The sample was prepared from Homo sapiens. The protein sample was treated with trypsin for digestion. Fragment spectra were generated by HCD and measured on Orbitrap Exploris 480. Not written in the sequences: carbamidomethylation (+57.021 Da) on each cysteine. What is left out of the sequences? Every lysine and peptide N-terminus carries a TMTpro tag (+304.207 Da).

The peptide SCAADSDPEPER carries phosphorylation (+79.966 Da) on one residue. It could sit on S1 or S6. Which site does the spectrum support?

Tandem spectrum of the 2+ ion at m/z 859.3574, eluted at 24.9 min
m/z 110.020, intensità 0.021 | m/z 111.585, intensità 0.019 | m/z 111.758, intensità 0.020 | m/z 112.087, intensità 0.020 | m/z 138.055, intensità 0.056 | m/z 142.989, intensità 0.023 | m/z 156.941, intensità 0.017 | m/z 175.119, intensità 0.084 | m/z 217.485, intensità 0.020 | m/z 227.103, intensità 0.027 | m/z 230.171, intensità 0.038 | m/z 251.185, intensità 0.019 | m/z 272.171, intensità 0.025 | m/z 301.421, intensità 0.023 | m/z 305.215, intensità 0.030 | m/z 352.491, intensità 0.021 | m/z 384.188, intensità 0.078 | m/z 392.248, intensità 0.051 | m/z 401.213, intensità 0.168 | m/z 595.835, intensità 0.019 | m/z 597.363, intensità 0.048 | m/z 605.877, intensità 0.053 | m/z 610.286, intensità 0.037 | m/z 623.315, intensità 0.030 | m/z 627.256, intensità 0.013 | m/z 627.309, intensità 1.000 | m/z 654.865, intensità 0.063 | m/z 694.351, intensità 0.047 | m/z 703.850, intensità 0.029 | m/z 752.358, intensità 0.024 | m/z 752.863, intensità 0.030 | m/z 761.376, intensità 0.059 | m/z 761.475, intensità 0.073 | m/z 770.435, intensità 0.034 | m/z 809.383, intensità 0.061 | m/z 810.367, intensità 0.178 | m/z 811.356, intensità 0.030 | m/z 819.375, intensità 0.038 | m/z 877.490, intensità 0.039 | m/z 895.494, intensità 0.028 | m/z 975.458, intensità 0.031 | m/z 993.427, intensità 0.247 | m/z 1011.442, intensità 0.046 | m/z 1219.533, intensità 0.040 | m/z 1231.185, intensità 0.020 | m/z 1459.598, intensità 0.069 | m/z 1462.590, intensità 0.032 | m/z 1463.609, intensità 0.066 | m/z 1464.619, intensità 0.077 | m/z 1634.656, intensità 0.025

Checked against b1 at 392.248, b4 at 694.351 and b5 at 809.383: S6 fits, no fit for S1. It is on S6, making the peptide SCAADS(ph)DPEPER.

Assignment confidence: 99%
Labelled peaks:
mz,ion
627.309,y5
993.427,b7-H3PO4
810.367,p-H3PO4++
401.213,y3
175.119,y1
384.188,y3-NH3
809.383,b5
392.248,b1
694.351,b4
1219.533,b9-H3PO4
610.286,y5-NH3
623.315,b3
811.356,y7-H3PO4
305.215,intact tag
227.103,int. PE
112.087,imm R-NH3